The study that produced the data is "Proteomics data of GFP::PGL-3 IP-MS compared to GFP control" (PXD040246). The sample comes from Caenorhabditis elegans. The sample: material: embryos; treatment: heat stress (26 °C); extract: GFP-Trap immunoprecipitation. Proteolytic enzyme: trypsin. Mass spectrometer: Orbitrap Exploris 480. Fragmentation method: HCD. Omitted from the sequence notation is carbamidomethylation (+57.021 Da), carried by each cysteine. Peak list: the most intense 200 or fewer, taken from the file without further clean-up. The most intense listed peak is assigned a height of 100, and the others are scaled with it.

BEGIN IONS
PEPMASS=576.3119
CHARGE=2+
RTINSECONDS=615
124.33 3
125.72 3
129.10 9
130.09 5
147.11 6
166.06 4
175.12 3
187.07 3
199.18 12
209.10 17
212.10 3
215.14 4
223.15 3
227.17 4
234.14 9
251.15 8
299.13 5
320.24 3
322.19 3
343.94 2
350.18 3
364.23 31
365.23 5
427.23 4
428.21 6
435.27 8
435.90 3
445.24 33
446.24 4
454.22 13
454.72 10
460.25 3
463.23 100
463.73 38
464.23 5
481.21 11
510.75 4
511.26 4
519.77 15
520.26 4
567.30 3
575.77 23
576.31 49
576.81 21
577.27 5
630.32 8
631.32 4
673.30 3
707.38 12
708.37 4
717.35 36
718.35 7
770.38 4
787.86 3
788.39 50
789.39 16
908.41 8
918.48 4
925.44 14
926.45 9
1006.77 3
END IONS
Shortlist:
* ILHASGQPNSK | 0.99
PTMs: none
Calculated monoisotopic mass: 1150.6095 Da
Protein match: Nucleolin homolog 1 (nucl-1, O45181)
Residues: 666-676
Taxon: Caenorhabditis elegans
Measured neutral mass: 1150.609 Da
Order taken from the database: G6-Q7, P8-N9
Peak identities: [(147.11, "y1"), (234.14, "y2"), (445.24, "y4"), (630.32, "y6"), (717.35, "y7"), (788.39, "y8"), (925.44, "y9"), (463.23, "y9^2"), (519.77, "y10^2"), (227.17, "b2"), (364.23, "b3"), (435.27, "b4"), (707.38, "b7"), (918.48, "b9"), (129.10, "y1-H2O"), (130.09, "y1-NH3"), (427.23, "y4-H2O"), (428.21, "y4-NH3"), (770.38, "y8-H2O"), (908.41, "y9-NH3"), (454.22, "y9-H2O^2"), (199.18, "a2"), (567.30, "p-H2O^2"), (576.31, "p^2"), (209.10, "internal HA"), (212.10, "internal PN"), (223.15, "internal LH-CO"), (251.15, "internal LH"), (299.13, "internal PNS"), (322.19, "internal LHA"), (365.23, "b3 isotope"), (446.24, "y4 isotope"), (454.72, "y9-H2O^2 isotope"), (463.73, "y9^2 isotope"), (464.23, "y9^2 2nd isotope"), (631.32, "y6 isotope"), (718.35, "y7 isotope"), (789.39, "y8 isotope"), (926.45, "y9 isotope")]